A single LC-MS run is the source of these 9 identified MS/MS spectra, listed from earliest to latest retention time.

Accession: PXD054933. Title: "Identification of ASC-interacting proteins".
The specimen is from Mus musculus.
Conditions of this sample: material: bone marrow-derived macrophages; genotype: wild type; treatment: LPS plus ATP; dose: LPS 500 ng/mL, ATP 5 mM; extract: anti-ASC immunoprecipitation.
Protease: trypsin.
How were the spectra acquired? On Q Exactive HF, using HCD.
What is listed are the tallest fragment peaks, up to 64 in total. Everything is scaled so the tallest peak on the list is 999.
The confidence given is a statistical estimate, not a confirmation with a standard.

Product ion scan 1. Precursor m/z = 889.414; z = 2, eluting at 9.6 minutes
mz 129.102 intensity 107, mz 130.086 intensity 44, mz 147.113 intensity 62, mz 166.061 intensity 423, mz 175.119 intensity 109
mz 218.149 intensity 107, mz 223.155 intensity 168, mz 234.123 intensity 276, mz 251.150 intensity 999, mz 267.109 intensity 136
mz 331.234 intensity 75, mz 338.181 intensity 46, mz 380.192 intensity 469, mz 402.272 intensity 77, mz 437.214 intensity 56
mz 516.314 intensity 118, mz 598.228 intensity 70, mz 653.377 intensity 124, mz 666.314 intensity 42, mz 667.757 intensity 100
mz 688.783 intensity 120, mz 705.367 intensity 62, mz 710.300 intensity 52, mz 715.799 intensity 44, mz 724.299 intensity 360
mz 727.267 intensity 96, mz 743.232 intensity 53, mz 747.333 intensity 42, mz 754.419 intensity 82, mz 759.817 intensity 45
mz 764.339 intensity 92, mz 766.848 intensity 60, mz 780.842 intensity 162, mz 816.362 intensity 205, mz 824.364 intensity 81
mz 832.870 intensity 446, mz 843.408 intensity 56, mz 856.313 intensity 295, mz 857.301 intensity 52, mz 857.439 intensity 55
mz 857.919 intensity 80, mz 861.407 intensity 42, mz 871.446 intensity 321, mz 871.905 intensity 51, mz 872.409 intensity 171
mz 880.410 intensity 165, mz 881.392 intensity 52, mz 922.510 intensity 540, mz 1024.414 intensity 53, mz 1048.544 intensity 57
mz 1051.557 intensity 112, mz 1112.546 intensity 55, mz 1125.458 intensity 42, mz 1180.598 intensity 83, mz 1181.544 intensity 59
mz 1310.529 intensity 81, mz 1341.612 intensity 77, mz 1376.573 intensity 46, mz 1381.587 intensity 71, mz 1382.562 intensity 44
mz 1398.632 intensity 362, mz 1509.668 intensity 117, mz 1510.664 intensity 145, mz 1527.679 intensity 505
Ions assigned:
129.10,y1-H2O+
130.09,y1-NH3+
147.11,y1+
218.15,y2+
223.16,a2+
251.15,b2+
267.11,internal-HE
331.23,y3+
380.19,b3+
402.27,y4+
437.21,b4+
516.31,y5+
598.23,b5+
653.38,y6+
688.78,b12++
724.30,b13++
727.27,b6+
754.42,y7+
764.34,y14++
780.84,b14++
816.36,b15++
824.36,y15-NH3++
832.87,y15++
856.31,b7+
880.41,parent-H2O++
922.51,y9+
1024.41,b9+
1051.56,y10+
1125.46,b10+
1180.60,y11+
1341.61,y12+
1398.63,y13+
1509.67,y14-H2O+
1510.66,y14-NH3+
1527.68,y14+
Ranking:
1. IHEGC[+58.0055]EEPATHNALAK (90%)

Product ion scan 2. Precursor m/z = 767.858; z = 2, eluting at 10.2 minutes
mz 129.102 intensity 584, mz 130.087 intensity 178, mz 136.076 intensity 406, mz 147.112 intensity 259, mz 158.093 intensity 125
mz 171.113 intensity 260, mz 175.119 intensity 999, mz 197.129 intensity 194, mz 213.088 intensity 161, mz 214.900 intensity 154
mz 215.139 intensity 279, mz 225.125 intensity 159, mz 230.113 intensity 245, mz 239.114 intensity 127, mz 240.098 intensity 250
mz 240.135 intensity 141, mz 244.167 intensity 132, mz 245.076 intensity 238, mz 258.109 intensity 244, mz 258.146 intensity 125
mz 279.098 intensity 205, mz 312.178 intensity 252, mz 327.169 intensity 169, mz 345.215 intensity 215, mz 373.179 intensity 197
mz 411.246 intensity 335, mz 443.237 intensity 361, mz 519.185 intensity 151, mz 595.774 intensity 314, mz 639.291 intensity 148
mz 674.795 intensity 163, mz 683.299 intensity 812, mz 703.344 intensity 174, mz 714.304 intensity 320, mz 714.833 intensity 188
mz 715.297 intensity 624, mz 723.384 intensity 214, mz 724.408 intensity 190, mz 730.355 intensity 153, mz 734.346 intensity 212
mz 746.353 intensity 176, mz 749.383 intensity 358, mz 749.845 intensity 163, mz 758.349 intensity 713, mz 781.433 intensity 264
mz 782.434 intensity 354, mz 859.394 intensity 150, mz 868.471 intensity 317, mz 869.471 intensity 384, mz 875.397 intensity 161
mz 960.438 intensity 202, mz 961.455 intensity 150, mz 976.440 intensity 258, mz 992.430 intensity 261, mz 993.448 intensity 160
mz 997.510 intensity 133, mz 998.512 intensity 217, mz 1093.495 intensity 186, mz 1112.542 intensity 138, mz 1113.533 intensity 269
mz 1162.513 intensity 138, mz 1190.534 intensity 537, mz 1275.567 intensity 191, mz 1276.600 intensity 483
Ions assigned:
129.10,y1-H2O+
130.09,y1-NH3+
147.11,y1+
171.11,b2+
240.14,b3-H2O+
258.15,b3+
327.17,b4-H2O+
345.22,y3+
595.77,y11++
639.29,y12++
992.43,y9+
1093.50,y10+
1190.53,y11+
Ranking:
1. LGSSPTSSC[+58.0055]NPTPTK (90%)

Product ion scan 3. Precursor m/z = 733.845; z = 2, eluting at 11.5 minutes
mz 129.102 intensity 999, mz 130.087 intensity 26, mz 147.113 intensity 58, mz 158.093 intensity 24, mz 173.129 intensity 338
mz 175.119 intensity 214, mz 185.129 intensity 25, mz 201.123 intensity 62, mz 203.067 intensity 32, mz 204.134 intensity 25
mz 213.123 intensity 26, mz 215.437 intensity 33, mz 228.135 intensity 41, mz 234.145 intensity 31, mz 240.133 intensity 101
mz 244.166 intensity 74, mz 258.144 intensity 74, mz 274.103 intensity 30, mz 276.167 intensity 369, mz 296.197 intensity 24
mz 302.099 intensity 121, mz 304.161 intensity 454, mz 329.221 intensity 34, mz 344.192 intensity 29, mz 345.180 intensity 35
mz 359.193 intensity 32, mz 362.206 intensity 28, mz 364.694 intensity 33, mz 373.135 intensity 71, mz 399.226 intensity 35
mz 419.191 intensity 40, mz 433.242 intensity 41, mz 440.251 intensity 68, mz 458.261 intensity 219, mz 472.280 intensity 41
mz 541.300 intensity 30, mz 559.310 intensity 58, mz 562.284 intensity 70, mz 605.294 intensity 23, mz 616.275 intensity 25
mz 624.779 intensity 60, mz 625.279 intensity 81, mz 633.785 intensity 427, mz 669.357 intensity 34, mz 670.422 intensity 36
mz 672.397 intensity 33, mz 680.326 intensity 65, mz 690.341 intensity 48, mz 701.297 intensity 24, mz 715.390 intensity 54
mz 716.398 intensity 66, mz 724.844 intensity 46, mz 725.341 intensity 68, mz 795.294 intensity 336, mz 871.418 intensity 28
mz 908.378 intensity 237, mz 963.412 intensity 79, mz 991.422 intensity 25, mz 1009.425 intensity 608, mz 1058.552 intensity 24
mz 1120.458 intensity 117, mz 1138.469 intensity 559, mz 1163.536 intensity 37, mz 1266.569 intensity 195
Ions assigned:
158.09,y1-NH3+
173.13,a2+
175.12,y1+
201.12,b2+
240.13,internal-KE-H2O
258.14,internal-KE
304.16,y2+
329.22,b3+
359.19,internal-KET
373.14,internal-QDE
419.19,y3+
440.25,b4-H2O+
458.26,b4+
472.28,internal-IKET
541.30,b5-H2O+
559.31,b5+
624.78,y10-H2O++
625.28,y10-NH3++
633.79,y10++
672.40,b6+
724.84,parent-H2O++
725.34,parent-H2O++ isotope
795.29,y6+
908.38,y7+
991.42,y8-H2O+
1009.43,y8+
1120.46,y9-H2O+
1138.47,y9+
1163.54,b10+
1266.57,y10+
Ranking:
1. SIKETIC[+58.0055]SQDER (90%)

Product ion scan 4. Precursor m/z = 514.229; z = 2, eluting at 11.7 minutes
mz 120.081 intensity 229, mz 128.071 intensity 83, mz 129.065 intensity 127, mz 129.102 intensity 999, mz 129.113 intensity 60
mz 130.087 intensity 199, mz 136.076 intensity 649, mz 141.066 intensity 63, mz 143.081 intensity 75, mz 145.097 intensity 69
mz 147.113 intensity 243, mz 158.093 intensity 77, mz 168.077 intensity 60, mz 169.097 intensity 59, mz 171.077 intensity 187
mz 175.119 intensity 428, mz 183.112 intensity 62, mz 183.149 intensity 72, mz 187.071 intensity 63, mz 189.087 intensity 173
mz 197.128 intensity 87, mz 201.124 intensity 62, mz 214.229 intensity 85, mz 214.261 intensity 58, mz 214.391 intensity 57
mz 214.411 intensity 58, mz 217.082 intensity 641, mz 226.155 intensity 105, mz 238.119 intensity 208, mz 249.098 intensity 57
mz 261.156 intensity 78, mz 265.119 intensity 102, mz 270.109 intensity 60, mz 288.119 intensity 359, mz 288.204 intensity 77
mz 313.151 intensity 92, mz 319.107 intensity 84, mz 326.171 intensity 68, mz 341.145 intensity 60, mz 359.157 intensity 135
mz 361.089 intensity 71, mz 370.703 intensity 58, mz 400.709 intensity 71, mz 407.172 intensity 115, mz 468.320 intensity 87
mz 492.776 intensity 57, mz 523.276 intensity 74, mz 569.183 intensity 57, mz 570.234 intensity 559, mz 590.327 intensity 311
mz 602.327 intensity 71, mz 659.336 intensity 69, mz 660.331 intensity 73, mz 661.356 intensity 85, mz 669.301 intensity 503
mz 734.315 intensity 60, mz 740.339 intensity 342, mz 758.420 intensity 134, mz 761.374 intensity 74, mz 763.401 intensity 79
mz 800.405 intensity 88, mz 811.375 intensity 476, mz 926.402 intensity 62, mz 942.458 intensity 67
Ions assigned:
129.11,imm R
136.08,imm Y
143.08,internal-AA
158.09,y1-NH3+
175.12,y1+
187.07,internal-DA
189.09,a2+
217.08,b2+
270.11,b3-H2O+
288.12,b3+
319.11,y2-NH3+
341.15,b4-H2O+
359.16,b4+
407.17,y3+
570.23,y4+
669.30,y5+
740.34,y6+
811.38,y7+
926.40,y8+
Ranking:
1. TDAAVYAC[+58.0055]R (90%)

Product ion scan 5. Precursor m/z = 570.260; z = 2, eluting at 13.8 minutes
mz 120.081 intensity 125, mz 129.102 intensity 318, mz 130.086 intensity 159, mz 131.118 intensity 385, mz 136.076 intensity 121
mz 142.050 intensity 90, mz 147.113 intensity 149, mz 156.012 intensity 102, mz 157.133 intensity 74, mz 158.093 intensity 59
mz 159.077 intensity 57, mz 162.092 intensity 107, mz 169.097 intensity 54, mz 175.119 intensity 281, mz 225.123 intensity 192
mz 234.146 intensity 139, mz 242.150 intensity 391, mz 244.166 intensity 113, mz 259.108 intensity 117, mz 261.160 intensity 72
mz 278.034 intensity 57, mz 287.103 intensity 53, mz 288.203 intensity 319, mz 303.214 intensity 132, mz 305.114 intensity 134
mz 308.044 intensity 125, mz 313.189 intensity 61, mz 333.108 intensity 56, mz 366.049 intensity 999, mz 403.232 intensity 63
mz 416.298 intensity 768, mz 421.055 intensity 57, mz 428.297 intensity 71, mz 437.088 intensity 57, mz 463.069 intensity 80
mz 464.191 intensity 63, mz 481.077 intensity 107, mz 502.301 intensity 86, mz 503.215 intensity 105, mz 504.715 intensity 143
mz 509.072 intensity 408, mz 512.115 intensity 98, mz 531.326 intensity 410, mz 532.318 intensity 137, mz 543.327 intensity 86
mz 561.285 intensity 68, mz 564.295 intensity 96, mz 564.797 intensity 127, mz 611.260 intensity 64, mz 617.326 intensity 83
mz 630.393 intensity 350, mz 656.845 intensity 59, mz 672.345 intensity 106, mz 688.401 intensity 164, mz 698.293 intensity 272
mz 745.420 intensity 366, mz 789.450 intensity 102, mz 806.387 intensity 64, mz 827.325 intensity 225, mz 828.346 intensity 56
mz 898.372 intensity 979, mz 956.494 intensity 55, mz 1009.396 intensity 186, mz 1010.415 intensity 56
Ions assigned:
120.08,imm F
158.09,y1-NH3+
175.12,y1+
225.12,b2-NH3+
242.15,b2+
313.19,b3+
464.19,y3+
504.72,y8-H2O++
611.26,y4+
698.29,y5+
898.37,y7+
1009.40,y8-NH3+
Ranking:
1. LQAESFC[+58.0055]QR (90%)

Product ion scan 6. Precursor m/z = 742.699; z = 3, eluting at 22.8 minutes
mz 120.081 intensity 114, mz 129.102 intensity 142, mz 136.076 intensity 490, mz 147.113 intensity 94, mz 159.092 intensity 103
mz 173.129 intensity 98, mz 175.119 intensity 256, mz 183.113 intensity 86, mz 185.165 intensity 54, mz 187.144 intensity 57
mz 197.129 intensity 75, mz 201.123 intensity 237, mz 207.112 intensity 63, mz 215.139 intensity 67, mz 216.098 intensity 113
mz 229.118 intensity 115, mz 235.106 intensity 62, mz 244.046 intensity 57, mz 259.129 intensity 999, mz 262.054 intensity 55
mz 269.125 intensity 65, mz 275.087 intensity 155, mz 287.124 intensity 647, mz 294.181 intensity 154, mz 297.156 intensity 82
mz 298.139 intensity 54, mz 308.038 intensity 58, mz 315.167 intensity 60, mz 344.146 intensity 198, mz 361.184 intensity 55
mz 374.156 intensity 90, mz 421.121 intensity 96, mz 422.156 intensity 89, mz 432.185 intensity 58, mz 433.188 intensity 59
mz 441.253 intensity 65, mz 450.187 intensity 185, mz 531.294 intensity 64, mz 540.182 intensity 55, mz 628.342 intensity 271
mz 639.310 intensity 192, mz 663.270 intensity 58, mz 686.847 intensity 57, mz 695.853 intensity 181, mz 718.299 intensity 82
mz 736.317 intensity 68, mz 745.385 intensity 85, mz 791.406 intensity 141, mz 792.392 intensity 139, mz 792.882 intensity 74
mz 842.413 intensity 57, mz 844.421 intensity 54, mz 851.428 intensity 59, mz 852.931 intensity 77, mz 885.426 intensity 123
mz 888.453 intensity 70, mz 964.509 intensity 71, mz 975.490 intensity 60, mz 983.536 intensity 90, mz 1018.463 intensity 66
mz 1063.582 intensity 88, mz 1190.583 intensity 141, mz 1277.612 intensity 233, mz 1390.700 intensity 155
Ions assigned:
175.12,y1+
201.12,a2+
229.12,b2+
344.15,b3+
433.19,y3+
663.27,y5+
885.43,y15++
888.45,b16-H2O++
1018.46,y8+
Ranking:
1. LDDLSVLDLSHNQLTEC[+58.0055]PR (90%)

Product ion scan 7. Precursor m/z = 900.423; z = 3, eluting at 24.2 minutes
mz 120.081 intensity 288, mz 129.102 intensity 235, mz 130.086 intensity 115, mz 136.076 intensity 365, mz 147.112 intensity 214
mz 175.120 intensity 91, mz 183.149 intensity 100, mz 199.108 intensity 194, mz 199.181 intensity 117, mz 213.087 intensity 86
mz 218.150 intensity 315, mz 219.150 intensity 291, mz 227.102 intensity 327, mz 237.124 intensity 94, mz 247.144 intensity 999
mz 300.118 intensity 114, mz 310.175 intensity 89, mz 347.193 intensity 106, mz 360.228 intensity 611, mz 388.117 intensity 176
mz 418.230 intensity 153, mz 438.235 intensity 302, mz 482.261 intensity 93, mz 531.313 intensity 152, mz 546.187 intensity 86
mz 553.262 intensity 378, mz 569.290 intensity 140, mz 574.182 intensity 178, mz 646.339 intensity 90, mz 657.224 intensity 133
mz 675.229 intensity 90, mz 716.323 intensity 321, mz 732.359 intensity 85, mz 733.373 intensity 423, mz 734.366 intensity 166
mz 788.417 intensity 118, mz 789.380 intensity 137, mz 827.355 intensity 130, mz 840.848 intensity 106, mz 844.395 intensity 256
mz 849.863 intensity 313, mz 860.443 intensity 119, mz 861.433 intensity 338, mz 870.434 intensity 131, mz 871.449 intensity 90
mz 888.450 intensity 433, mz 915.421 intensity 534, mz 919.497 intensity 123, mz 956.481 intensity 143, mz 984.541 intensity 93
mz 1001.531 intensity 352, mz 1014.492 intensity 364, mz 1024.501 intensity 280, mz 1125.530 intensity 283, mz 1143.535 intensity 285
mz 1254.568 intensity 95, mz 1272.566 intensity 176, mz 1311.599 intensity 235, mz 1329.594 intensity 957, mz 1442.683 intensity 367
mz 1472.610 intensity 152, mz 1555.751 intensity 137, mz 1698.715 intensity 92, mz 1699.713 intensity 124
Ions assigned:
129.10,y1-H2O+
130.09,y1-NH3+
136.08,imm Y
147.11,y1+
218.15,y2+
300.12,b3+
347.19,y3+
388.12,internal-PEC[+58.0055]
418.23,y4+
482.26,internal-PDVGL
531.31,y5+
569.29,b6+
574.18,internal-PEC[+58.0055]GE
646.34,y6+
675.23,internal-PEC[+58.0055]GET
732.36,b7+
733.37,y7+
789.38,b8+
840.85,y15-H2O++
844.40,y8-NH3+
849.86,y15++
861.43,y8+
870.43,b9-H2O+
888.45,b9+
1001.53,b10+
1024.50,y9+
1125.53,y10+
1254.57,y11+
1311.60,y12+
1472.61,y13+
1698.72,y15+
1699.71,y15+ isotope
Ranking:
1. SPDVGLYGVIPEC[+58.0055]GETYQSDLAEAK (90%)

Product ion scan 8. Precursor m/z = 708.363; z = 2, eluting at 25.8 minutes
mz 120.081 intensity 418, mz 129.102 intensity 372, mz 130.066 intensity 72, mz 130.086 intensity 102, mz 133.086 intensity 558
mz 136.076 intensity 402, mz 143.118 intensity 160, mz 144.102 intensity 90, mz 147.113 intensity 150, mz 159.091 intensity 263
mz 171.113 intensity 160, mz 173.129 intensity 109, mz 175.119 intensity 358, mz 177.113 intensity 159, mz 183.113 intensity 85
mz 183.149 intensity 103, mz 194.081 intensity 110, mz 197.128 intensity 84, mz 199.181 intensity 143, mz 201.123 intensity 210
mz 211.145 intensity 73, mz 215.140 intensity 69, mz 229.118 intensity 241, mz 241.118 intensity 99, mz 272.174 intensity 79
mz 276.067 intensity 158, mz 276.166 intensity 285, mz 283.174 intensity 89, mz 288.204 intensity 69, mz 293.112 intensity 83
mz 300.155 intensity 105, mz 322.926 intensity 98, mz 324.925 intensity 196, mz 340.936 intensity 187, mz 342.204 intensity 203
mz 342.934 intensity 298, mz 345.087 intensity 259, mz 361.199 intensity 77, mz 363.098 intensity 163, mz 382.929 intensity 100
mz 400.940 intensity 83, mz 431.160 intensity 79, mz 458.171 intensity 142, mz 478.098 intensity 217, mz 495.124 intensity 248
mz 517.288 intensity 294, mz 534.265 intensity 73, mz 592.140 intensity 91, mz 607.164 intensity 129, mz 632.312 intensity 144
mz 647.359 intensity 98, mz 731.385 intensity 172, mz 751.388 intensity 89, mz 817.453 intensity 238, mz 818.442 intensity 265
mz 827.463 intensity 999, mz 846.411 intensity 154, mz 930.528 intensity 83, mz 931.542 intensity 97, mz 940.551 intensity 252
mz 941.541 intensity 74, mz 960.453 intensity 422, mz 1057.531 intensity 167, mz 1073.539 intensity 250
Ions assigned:
175.12,y1+
276.07,b2+
345.09,b3-H2O+
363.10,b3+
458.17,b4-H2O+
827.46,y7+
940.55,y8+
Ranking:
1. C[+58.0055]NSLLPLDDIVR (90%)

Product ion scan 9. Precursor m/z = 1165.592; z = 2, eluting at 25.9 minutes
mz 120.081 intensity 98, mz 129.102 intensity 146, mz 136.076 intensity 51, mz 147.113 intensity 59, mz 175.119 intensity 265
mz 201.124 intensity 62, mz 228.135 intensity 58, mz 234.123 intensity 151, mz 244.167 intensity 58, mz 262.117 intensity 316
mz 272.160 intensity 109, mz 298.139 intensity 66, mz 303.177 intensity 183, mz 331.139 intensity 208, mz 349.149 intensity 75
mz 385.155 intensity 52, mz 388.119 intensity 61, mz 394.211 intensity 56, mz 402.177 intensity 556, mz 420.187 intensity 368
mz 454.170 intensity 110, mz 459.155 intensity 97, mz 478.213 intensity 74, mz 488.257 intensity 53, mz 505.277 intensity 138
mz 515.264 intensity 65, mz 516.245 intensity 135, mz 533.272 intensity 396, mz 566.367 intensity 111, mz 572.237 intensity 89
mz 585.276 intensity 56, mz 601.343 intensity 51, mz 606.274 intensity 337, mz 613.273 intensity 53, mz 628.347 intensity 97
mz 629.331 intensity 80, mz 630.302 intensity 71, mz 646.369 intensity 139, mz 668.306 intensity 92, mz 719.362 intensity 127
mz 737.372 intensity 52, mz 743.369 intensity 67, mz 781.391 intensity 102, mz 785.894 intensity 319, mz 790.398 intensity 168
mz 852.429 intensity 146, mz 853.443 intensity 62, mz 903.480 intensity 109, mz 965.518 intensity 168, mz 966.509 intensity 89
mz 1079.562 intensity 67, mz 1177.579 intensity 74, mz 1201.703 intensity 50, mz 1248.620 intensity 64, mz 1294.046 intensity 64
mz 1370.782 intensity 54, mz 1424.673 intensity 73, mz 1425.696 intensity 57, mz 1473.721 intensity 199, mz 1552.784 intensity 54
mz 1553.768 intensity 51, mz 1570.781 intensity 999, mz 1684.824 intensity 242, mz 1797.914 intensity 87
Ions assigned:
120.08,imm F
129.10,y1-H2O+
147.11,y1+
228.14,internal-IN
234.12,a2+
262.12,b2+
272.16,internal-SAI
331.14,b3-H2O+
349.15,b3+
394.21,internal-PPQA
402.18,b4-H2O+
420.19,b4+
478.21,y4+
505.28,a5+
515.26,b5-H2O+
516.25,b5-NH3+
533.27,b5+
606.27,y6+
628.35,b6-H2O+
629.33,b6-NH3+
668.31,internal-PPQAC[+58.0055]I
719.36,y7+
737.37,y14++
743.37,b7-NH3+
785.89,y15++
790.40,y8+
903.48,y9+
1177.58,y11+
1248.62,y12+
1473.72,y14+
1552.78,y15-H2O+
1553.77,y15-NH3+
1570.78,y15+
1684.82,y16+
1797.91,y17+
Ranking:
1. NFSAIINPPQAC[+58.0055]ILAIGASEDK (90%)